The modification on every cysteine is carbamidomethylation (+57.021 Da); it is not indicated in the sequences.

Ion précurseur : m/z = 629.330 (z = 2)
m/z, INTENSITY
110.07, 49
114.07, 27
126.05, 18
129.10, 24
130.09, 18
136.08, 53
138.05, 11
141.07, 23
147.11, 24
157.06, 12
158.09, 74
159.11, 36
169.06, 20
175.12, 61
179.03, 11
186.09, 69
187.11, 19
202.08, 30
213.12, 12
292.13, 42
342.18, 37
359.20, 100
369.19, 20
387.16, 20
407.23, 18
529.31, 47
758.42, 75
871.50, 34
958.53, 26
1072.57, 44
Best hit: NANSLQTGIPSR, 99%
Modified residues: none
Monoisotopic mass: 1256.6473 Da
Intensity explained: 60%
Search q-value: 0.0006
Observed mass: 1256.645 Da
Specificity: one end was not made by the enzyme
Residues whose order the peaks leave open: N1-A2, Q6-T7, G8-I9, P10-S11
Assigned peaks: 158.09 [a_2], 169.06 [b_2-NH3], 175.12 [y_1], 186.09 [b_2], 202.08 [internal-NS], 342.18 [y_3-NH3], 359.20 [y_3], 387.16 [b_4], 529.31 [y_5], 758.42 [y_7], 871.50 [y_8], 958.53 [y_9], 1072.57 [y_10]

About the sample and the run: The sample originates from Rattus norvegicus. Sample conditions: method: nanoLC-MS/MS, data-dependent acquisition, label-free. Proteolysis: trypsin.